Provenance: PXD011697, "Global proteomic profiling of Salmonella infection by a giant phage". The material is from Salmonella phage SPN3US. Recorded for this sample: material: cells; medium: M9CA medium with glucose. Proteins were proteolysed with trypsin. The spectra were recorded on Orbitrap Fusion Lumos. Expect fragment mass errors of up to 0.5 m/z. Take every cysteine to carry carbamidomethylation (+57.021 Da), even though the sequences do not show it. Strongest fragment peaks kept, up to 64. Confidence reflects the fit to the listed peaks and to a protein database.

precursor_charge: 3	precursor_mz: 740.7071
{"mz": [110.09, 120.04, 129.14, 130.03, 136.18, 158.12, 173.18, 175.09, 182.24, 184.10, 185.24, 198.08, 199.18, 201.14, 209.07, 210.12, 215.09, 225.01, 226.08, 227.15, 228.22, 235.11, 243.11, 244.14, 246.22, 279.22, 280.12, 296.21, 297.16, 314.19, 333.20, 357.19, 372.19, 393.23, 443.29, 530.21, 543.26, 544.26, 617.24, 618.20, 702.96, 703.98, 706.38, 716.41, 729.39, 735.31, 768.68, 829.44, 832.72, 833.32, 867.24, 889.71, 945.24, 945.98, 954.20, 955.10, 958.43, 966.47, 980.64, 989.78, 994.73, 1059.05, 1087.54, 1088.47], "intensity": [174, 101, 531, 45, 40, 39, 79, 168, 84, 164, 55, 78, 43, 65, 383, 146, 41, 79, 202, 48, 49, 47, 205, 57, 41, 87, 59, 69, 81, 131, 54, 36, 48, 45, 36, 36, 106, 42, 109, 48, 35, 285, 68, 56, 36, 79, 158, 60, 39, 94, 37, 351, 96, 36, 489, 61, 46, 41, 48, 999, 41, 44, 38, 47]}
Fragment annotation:
175.09	y1 +R
246.22	y2 +A
393.23	y3 +F
530.21	y4 +H
617.24	y5 +S
716.41	y6 +V
829.44	y7 +L
958.43	y8 +E
1087.54	y9 +E
703.98	y11(2+) +YR
768.68	y12(2+) +E
833.32	y13(2+) +E
889.71	y14(2+) +L
954.20	y15(2+) +E
989.78	y16(2+) +A
243.11	b2 +NK
314.19	b3 +A
443.29	b4 +E
225.01	b2-H2O
226.08	b2-NH3
296.21	b3-H2O
297.16	b3-NH3
215.09	a2
945.24	y15-H2O(2+) or y15-NH3(2+)
110.09	immonium H
120.04	immonium F
136.18	immonium Y
618.20	y5 iso1
Match: NKAELEEYREELVSHFAR (confident, 99%)
Mods: none; Calculated mass: 2219.0971 Da; Backbone bonds with an ion: 15 of 17; Stretches of unproven order: N1-K2, Y8-R9